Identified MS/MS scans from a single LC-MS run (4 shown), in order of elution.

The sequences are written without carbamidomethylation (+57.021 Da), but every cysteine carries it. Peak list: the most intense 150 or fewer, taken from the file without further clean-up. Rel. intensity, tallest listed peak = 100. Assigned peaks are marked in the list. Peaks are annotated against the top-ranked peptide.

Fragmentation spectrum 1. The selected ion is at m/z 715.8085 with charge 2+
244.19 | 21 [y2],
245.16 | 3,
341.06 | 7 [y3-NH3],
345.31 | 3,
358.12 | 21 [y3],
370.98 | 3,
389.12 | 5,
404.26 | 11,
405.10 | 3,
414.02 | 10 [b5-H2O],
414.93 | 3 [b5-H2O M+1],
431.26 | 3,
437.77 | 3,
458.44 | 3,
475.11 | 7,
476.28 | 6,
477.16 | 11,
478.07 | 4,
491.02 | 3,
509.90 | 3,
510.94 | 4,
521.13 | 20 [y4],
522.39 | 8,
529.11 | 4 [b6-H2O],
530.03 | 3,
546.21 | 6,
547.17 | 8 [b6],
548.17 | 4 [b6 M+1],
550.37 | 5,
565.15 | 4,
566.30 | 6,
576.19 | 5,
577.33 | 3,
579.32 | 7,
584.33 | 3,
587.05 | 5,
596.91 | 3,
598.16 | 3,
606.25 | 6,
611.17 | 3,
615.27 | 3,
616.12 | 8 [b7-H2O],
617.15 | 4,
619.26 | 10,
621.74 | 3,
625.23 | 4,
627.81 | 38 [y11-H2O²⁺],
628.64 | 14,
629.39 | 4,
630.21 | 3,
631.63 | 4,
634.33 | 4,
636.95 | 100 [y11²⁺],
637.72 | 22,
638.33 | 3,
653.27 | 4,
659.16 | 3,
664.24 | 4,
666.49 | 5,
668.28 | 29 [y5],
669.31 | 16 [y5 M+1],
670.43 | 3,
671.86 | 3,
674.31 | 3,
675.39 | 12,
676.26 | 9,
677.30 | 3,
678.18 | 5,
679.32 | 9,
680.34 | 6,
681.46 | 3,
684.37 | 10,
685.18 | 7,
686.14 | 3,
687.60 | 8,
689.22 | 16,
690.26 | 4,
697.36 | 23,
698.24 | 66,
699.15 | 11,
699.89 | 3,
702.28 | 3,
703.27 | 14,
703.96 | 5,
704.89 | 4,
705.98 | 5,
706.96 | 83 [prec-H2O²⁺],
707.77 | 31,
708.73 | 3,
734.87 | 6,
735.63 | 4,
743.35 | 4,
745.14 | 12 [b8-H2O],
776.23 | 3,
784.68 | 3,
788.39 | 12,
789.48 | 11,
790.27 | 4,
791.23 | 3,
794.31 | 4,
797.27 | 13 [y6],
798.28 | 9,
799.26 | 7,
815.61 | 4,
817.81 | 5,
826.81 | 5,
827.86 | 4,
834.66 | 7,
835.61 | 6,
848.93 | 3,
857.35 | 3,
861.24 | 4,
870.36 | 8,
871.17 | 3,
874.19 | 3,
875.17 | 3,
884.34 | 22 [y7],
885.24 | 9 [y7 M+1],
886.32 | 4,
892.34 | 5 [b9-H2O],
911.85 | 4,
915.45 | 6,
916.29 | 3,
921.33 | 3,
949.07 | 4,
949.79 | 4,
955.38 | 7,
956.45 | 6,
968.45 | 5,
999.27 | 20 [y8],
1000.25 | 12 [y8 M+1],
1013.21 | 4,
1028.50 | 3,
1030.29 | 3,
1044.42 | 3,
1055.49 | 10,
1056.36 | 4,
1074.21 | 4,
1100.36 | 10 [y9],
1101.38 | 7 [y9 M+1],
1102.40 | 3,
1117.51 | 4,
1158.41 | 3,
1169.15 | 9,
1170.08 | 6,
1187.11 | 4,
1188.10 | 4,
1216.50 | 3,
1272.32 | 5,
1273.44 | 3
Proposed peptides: {"GTN(deam)GTDSEFYNPK": "firm, 99%"}
Modified residues: deamidation on N3 | Error: +1.9 ppm | Cleavages seen: 9 of 12

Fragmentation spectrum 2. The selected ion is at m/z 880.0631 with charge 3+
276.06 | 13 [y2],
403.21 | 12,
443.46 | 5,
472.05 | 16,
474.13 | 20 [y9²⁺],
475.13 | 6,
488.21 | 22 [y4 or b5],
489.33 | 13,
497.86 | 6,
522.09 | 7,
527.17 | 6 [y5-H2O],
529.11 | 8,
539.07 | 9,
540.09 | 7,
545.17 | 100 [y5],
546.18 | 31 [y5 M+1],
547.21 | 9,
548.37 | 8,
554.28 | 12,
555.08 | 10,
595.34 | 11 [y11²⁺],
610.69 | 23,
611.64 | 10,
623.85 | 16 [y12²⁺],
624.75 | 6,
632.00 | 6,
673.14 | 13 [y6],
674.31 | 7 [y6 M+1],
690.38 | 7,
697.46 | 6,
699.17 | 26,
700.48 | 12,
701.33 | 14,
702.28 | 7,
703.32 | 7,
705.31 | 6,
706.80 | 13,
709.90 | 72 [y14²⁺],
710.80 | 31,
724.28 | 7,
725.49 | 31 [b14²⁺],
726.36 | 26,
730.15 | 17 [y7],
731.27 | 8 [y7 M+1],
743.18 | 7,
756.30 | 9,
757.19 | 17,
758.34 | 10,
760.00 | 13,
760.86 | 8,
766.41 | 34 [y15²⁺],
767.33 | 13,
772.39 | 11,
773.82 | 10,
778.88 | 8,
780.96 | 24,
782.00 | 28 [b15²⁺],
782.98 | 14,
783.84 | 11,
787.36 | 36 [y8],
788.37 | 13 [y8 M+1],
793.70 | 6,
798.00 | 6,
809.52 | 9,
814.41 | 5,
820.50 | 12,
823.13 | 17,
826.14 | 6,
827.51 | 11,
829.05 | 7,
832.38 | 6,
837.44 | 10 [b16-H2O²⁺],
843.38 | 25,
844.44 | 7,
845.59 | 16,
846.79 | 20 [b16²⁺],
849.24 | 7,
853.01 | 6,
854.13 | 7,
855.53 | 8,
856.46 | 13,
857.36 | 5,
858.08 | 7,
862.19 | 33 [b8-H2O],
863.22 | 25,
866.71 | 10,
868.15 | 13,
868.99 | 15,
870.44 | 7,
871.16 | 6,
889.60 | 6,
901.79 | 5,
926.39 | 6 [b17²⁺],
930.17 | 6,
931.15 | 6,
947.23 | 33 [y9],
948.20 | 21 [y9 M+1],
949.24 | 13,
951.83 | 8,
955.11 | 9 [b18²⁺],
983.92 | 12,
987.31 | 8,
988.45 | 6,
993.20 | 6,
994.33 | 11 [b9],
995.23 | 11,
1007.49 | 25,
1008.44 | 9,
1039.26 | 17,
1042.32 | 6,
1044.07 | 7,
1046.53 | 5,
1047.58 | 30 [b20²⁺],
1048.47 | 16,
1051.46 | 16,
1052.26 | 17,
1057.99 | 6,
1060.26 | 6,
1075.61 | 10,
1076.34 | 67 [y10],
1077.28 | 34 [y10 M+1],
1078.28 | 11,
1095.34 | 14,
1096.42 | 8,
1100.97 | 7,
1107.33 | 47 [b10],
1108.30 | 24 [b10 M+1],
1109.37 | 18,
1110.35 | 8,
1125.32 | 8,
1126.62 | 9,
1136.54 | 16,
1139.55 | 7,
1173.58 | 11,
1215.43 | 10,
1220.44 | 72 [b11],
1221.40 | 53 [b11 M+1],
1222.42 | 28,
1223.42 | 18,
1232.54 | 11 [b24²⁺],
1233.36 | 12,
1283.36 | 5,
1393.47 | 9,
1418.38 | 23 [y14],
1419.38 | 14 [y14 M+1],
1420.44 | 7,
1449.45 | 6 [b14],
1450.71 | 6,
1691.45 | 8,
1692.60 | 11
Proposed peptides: {"LPGYGMCTNIIN(deam)GGLECGGQGPDTR": "good, 95%"}
Modified residues: deamidation on N12 | Error: +2.0 ppm | Cleavages seen: 13 of 24

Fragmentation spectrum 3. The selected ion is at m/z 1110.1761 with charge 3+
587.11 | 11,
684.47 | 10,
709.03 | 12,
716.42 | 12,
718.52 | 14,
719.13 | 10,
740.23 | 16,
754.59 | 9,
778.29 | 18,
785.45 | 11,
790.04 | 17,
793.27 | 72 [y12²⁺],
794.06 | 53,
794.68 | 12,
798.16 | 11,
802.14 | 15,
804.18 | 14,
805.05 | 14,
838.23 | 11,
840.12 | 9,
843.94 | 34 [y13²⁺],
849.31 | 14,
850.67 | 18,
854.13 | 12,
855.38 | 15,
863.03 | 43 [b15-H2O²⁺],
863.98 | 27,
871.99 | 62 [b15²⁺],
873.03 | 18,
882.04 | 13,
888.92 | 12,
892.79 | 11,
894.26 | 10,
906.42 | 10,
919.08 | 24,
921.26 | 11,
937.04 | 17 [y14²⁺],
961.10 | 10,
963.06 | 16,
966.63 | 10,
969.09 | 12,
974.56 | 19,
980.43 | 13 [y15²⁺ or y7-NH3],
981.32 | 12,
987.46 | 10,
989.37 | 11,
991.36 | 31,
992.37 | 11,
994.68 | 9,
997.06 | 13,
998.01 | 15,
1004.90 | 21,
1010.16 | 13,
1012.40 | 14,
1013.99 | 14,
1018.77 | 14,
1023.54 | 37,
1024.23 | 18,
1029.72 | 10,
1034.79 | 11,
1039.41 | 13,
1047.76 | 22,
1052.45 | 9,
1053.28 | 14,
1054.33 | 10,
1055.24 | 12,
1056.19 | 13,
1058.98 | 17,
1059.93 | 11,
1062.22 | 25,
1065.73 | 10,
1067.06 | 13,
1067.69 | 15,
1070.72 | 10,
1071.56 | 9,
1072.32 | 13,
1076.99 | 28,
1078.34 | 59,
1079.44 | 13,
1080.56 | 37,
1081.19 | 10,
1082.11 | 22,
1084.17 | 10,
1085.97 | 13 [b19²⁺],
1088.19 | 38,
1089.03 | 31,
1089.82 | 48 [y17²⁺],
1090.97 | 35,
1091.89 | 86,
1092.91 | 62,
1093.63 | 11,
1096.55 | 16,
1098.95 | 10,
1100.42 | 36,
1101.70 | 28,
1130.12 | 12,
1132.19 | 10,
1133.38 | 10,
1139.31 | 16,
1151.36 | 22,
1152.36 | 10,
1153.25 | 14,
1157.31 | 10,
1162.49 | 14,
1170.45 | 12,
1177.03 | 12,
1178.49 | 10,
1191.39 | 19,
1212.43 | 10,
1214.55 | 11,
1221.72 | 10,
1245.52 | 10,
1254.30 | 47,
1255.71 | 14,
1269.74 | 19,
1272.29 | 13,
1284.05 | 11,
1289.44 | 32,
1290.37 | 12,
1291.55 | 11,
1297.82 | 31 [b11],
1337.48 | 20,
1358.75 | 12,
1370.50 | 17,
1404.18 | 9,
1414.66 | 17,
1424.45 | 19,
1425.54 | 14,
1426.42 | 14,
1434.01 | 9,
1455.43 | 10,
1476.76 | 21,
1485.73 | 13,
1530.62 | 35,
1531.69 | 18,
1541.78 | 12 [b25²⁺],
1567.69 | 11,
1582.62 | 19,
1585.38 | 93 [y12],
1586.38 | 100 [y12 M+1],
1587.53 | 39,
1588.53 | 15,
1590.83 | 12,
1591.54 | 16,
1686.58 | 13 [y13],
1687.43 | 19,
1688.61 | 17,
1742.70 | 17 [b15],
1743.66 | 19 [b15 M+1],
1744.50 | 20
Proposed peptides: {"IKEAFNNAYVFASWTPDTDCCEWYLVK selected as M+1": "firm, 98%"}
Modified residues: only the fixed ones | Cleavages seen: 7 of 26

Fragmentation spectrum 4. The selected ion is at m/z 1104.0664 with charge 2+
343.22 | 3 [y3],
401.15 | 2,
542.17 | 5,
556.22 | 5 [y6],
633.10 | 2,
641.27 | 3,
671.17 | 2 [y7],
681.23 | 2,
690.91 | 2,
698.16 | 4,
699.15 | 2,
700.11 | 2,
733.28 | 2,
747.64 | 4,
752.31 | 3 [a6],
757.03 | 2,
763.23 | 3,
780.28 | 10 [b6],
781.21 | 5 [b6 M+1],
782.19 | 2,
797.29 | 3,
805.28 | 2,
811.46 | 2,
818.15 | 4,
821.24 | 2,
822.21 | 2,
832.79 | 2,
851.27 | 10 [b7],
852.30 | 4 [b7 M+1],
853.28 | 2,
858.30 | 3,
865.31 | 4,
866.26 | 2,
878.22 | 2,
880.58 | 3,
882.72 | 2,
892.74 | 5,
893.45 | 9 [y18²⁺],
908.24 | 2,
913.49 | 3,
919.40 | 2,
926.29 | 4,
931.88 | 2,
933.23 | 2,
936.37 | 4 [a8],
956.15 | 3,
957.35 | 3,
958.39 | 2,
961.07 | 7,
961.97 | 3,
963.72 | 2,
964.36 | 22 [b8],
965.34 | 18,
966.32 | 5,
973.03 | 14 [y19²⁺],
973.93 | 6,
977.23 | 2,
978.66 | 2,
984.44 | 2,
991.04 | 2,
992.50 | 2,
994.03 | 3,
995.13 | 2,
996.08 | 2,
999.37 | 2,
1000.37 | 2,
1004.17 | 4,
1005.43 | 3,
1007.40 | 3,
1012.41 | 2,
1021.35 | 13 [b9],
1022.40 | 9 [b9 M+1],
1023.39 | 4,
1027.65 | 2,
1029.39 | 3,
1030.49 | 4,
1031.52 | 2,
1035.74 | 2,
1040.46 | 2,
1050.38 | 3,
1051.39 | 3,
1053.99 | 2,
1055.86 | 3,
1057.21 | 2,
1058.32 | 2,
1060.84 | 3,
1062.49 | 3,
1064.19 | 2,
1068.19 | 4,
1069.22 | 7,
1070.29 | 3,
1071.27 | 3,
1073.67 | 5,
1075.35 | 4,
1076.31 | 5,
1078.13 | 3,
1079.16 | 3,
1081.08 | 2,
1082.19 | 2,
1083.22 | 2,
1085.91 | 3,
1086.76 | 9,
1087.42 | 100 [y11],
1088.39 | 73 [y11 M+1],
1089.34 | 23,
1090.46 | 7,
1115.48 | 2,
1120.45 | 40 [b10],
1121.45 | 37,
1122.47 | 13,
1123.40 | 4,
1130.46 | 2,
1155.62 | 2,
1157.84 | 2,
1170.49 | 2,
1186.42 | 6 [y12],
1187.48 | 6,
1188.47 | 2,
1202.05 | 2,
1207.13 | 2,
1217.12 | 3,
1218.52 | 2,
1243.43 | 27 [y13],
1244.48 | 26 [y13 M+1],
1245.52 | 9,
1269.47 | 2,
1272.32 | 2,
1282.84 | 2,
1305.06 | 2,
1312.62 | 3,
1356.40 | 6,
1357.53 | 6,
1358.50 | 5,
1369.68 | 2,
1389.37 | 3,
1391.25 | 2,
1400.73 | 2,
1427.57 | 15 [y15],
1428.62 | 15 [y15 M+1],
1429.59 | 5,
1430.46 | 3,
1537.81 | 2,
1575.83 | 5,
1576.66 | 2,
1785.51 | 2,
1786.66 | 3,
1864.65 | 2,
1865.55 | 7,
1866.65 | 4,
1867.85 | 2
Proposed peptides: {"VYCPLFAIGVPGDFN(deam)GGVPVK": "good, 90%"}
Modified residues: deamidation on N15 | Error: +2.3 ppm | Cleavages seen: 10 of 20

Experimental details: Proteins were proteolysed with trypsin. Peptide fragmentation: CID. Fragment tolerance: 0.5 m/z.